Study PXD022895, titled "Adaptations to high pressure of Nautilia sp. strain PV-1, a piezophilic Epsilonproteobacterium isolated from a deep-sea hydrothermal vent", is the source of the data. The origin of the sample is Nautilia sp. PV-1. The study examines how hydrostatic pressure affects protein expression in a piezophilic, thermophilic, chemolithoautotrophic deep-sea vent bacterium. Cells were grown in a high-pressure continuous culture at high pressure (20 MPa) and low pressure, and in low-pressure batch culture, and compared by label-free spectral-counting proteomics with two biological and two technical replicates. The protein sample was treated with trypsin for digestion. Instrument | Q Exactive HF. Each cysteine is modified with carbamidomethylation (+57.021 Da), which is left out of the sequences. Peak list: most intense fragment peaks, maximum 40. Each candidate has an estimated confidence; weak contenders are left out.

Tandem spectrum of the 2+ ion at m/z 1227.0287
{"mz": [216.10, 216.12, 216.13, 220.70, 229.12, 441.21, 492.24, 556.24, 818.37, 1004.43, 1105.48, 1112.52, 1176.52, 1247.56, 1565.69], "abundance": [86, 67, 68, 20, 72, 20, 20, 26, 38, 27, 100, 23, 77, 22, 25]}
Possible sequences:
1) VEEADENTGFNAATGEYVDM(+15.99)FK (90%)
Chemical formula: C105H153N25O41S
Error: +2.1 ppm
Intensity explained: 65%
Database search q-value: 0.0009
Peak annotations: y3+ = 441.21 | y4+ = 556.24 | y6+ = 818.37 | y8+ = 1004.43 | y9+ = 1105.48 | y10+ = 1176.52 | y11+ = 1247.56 | y14+ = 1565.69 | b2+ = 229.12 | y4-CH4SO+ = 492.24 | y10-CH4SO+ = 1112.52